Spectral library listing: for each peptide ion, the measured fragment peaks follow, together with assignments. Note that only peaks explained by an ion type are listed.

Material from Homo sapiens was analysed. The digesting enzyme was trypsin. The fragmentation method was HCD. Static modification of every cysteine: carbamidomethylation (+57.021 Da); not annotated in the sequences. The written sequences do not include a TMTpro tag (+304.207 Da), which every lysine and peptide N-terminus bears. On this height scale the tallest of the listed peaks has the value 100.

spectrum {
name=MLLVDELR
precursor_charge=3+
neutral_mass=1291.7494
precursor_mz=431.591
m/z 436.26 intensiteit 100 "b1" / m/z 549.34 intensiteit 74 "b2" / m/z 532.27 intensiteit 33 "y4" / m/z 288.20 intensiteit 29 "y2" / m/z 631.34 intensiteit 29 "y5" / m/z 175.12 intensiteit 28 "y1" /
m/z 305.21 intensiteit 23 "intact tag" / m/z 417.25 intensiteit 19 "y3" / m/z 408.26 intensiteit 18 "a1" / m/z 521.34 intensiteit 14 "a2" / m/z 158.09 intensiteit 12 "y1-NH3" / m/z 245.08 intensiteit 9 "int(DE)" /
m/z 271.18 intensiteit 9 "y2-NH3" / m/z 215.10 intensiteit 8 "int(VD)"
}
Probability: 99%

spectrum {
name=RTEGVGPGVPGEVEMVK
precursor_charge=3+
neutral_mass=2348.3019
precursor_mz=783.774
m/z 1129.66 intensiteit 100 "a9" / m/z 451.32 intensiteit 88 "y1" / m/z 529.80 intensiteit 66 "b8^2" / m/z 550.39 intensiteit 53 "y2" / m/z 284.12 intensiteit 51 "int(PGE)" / m/z 681.43 intensiteit 45 "y3" /
m/z 810.47 intensiteit 43 "y4" / m/z 1157.66 intensiteit 43 "b9" / m/z 579.33 intensiteit 37 "b9^2" / m/z 1058.59 intensiteit 34 "b8" / m/z 721.39 intensiteit 33 "b12^2 isotope" / m/z 1193.66 intensiteit 29 "y8 isotope" /
m/z 1192.65 intensiteit 25 "y8" / m/z 720.89 intensiteit 24 "b12^2" / m/z 155.08 intensiteit 24 "int(GP)" / m/z 383.19 intensiteit 21 "int(VPGE)" / m/z 1095.59 intensiteit 20 "y7" / m/z 512.23 intensiteit 17 "int(PGEVE)" /
m/z 909.54 intensiteit 15 "y5" / m/z 834.95 intensiteit 13 "b14^2" / m/z 904.52 intensiteit 11 "b6" / m/z 643.27 intensiteit 10 "int(PGEVEM)" / m/z 691.41 intensiteit 10 "b3" / m/z 830.47 intensiteit 9 "b5-NH3" /
m/z 305.21 intensiteit 9 "intact tag"
}
Probability: 99%